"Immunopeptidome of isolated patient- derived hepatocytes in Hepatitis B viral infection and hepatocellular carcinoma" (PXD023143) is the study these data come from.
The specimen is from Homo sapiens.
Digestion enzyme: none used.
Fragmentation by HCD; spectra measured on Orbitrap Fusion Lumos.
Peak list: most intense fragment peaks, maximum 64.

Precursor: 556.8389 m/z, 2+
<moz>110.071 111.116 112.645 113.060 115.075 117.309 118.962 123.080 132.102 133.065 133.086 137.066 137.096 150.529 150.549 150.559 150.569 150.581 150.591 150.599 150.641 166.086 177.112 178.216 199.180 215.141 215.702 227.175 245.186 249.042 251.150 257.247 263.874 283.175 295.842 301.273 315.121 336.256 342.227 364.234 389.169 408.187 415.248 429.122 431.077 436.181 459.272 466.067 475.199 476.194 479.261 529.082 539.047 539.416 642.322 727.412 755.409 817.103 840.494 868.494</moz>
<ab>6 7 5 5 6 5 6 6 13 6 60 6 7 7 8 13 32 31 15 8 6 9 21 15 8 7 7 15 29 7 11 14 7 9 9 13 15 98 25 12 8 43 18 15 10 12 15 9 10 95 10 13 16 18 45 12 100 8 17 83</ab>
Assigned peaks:
y1 +L 132.102
y2 +L 245.186
b2 +HL 251.150
b3 +I 364.234
b4 +D 479.261
b5 +Y 642.322
b6 +L 755.409
b7 +L 868.494
y2-H2O 227.175
a6 727.412
a7 840.494
imm(H) 110.071
Candidates, best first:
  HLIDYLLLL | 99%
Modified residues: none
Calculated mass: 1111.6641 Da
Mass error: -0.8 ppm
Bond coverage: 7 of 8
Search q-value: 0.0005
Protein match: Kallistatin (SERPINA4, P29622)
Taxon: Homo sapiens
Neutral mass: 1111.663 Da